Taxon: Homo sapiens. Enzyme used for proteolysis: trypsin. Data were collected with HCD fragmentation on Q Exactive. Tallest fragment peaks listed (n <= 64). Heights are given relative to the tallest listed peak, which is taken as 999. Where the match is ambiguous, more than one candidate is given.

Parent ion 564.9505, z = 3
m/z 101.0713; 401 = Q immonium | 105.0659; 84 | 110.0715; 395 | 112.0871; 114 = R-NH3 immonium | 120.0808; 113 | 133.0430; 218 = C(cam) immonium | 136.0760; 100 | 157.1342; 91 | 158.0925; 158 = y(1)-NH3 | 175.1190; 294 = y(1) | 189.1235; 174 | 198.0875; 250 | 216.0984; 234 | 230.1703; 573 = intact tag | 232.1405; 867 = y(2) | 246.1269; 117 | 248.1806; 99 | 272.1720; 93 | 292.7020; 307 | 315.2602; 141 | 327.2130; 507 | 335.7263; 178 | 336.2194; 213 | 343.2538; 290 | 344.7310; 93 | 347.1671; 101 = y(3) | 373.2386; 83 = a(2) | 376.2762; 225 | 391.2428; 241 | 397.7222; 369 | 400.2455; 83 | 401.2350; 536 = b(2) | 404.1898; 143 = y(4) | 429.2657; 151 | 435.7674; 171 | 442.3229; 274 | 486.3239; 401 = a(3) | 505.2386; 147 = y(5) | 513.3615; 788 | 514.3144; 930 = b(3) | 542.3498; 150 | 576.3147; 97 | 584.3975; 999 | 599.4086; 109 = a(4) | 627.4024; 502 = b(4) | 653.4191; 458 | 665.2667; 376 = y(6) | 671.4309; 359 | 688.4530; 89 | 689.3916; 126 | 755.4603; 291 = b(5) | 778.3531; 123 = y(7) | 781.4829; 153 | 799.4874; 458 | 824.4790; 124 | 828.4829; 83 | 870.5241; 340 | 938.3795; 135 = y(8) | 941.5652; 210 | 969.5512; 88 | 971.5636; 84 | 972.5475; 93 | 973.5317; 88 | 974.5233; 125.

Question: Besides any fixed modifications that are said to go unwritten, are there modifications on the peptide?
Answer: Yes, the peptide is modified: a TMT 6/10/11-plex tag on the N-terminus, carbamidomethylation on C6, carbamidomethylation on C8 and deamidation on N11.

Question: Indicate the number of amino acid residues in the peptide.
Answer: Residues: 13.

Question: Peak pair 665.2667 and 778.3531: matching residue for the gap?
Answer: They sit 113.0864 apart, and that matches leucine or isoleucine (L/I) (residue mass 113.0841).

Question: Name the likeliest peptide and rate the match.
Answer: [TMT6plex]-GNLLQC[Carbamidomethyl]IC[Carbamidomethyl]TGN[Deamidated]GR [0.98]

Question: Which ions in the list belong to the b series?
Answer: b2, b3, b4 and b5.